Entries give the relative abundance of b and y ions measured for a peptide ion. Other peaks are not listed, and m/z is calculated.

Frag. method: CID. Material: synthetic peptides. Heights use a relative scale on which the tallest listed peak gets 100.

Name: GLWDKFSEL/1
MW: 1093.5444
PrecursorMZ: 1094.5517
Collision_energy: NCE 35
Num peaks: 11
357.192 3 b3
472.219 14 b4
495.245 2 y4
600.314 15 b5
623.340 17 y5
738.367 16 y6
747.382 69 b6
834.414 29 b7
924.446 15 y7
963.457 100 b8
1037.530 1 y8

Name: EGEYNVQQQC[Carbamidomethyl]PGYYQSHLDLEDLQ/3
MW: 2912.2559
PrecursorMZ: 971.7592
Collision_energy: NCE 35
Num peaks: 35
316.114 1 b3
375.187 11 y3
479.177 2 b4
491.746 1 y8^2
504.230 8 y4
535.262 1 y9^2
593.220 4 b5
599.291 3 y10^2
617.314 5 y5
680.823 6 y11^2
692.289 13 b6
732.341 5 y6
762.354 2 y12^2
820.347 17 b7
839.391 100 y14^2
845.425 5 y7
948.406 10 b8
982.484 4 y8
983.436 4 y16^2
1034.926 3 b17^2
1069.516 21 y9
1076.464 23 b9
1197.575 10 y10
1236.495 33 b10
1333.548 1 b11
1360.638 10 y11
1390.569 2 b12
1392.614 2 y23^2
1523.701 1 y12
1553.633 4 b13
1580.723 1 y13
1677.776 2 y14
1716.696 2 b14
1844.754 1 b15
1931.786 1 b16

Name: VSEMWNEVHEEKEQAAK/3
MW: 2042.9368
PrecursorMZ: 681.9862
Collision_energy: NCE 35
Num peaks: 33
218.150 1 y2
289.187 1 y3
316.150 7 b3
402.217 2 y7^2
417.246 2 y4
447.191 4 b4
466.738 3 y8^2
535.267 11 y9^2
546.288 3 y5
584.801 7 y10^2
621.266 3 b10^2
633.270 5 b5
649.323 28 y11^2
674.383 6 y6
685.788 1 b11^2
706.344 38 y12^2
747.313 1 b6
799.384 100 y13^2
803.426 3 y7
814.357 4 b13^2
864.904 74 y14^2
876.356 2 b7
878.386 2 b14^2
913.904 2 b15^2
929.425 98 y15^2
932.468 3 y8
949.423 5 b16^2
972.941 74 y16^2
1069.527 3 y9
1112.483 1 b9
1168.596 1 y10
1241.526 1 b10
1370.568 1 b11

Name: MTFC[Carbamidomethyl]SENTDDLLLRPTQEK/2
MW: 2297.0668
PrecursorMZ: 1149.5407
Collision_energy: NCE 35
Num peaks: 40
380.164 1 b3
404.214 1 y3
505.262 4 y4
540.195 7 b4
549.338 2 y9^2
602.314 41 y5
606.851 2 y10^2
627.227 4 b5
756.269 7 b6
758.416 68 y6
771.910 5 y13^2
836.431 7 y14^2
870.312 6 b7
871.500 40 y7
879.947 20 y15^2
897.413 1 b15^2
947.937 3 b16^2
959.962 24 y16^2
971.360 13 b8
984.584 54 y8
1011.967 4 b17^2
1033.497 43 y17^2
1076.488 11 b18^2
1084.020 14 y18^2
1086.387 28 b9
1097.668 100 y9
1201.414 25 b10
1212.695 94 y10
1314.498 10 b11
1327.722 22 y11
1427.582 9 b12
1428.769 22 y12
1540.666 8 b13
1542.812 44 y13
1671.855 11 y14
1696.767 84 b14
1758.887 30 y15
1793.820 3 b15
1894.867 3 b16
1918.917 6 y16

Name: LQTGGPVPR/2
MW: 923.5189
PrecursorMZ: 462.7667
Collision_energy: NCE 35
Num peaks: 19
175.119 1 y1
234.650 1 y4^2
242.150 42 b2
263.161 1 y5^2
272.172 18 y2
342.195 1 y7^2
343.198 10 b3
371.240 1 y3
400.219 2 b4
406.225 4 y8^2
457.241 1 b5
468.293 4 y4
525.314 5 y5
554.293 1 b6
582.336 20 y6
653.362 7 b7
683.383 100 y7
750.414 1 b8
811.442 1 y8

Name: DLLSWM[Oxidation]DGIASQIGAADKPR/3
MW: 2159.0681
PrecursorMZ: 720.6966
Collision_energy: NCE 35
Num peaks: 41
229.118 4 b2
258.150 1 y4^2
272.172 1 y2
293.669 1 y5^2
329.188 1 y6^2
342.202 4 b3
357.698 1 y7^2
400.267 1 y3
414.240 1 y8^2
429.234 2 b4
478.270 1 y9^2
515.294 1 y4
521.786 1 y10^2
557.304 2 y11^2
586.331 1 y5
613.846 1 y12^2
615.314 1 b5
642.357 1 y13^2
657.368 1 y6
699.870 5 y14^2
714.389 1 y7
762.349 1 b6
773.388 16 y15^2
827.473 1 y8
866.428 30 y16^2
909.944 100 y17^2
934.398 1 b8
944.959 1 b18^2
955.532 1 y9
966.486 26 y18^2
993.485 1 b19^2
1042.564 1 y10
1047.482 1 b9
1113.601 1 y11
1118.519 1 b10
1226.685 1 y12
1283.707 1 y13
1333.609 1 b12
1398.734 1 y14
1446.693 1 b13
1503.715 1 b14

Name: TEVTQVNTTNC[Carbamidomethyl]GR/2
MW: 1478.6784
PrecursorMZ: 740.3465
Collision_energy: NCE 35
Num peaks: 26
231.098 6 b2
232.140 1 y2
330.166 8 b3
392.171 10 y3
431.214 15 b4
461.214 3 y8^2
506.214 32 y4
525.243 9 y9^2
559.272 37 b5
575.767 15 y10^2
607.262 35 y5
625.301 53 y11^2
658.341 50 b6
689.823 9 y12^2
708.309 65 y6
772.384 15 b7
822.352 100 y7
873.431 9 b8
921.421 59 y8
974.479 8 b9
1049.479 32 y9
1088.522 7 b10
1150.527 24 y10
1248.552 4 b11
1249.595 9 y11
1305.574 5 b12

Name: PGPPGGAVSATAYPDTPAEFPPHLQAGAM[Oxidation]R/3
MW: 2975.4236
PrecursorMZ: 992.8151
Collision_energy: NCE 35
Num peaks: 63
322.154 1 y2
325.158 1 y6^2
349.187 1 b4
381.700 1 y7^2
393.191 1 y3
406.208 3 b5
450.213 7 y4
450.229 7 y8^2
463.230 5 b6
498.756 7 y9^2
521.250 4 y5
534.267 8 b7
547.282 37 y10^2
620.816 14 y11^2
633.336 19 b8
649.309 10 y6
685.338 5 y12^2
720.367 8 b9
762.393 16 y7
769.383 27 y14^2
791.405 10 b10
819.906 71 y15^2
877.420 7 y16^2
892.452 8 b11
899.452 9 y8
925.946 53 y17^2
963.489 20 b12
996.504 5 y9
1007.478 17 y18^2
1042.997 11 y19^2
1093.520 100 y20^2
1093.557 100 y10
1108.026 7 b23^2
1126.553 48 b13
1129.039 12 y21^2
1164.568 7 b24^2
1172.555 35 y22^2
1222.089 17 y23^2
1223.605 6 b14
1228.598 11 b25^2
1240.625 18 y11
1257.608 5 y24^2
1264.116 5 b26^2
1286.118 7 y25^2
1292.627 2 b27^2
1314.629 11 y26^2
1328.146 2 b28^2
1338.632 35 b15
1363.156 40 y27^2
1369.668 5 y12
1401.663 4 b29^2
1411.682 5 y28^2
1439.680 20 b16
1440.705 15 y13
1536.733 1 b17
1537.758 8 y14
1607.770 2 b18
1638.806 3 y15
1736.813 8 b19
1753.833 1 y16
1850.885 3 y17
1883.881 14 b20
1980.934 1 b21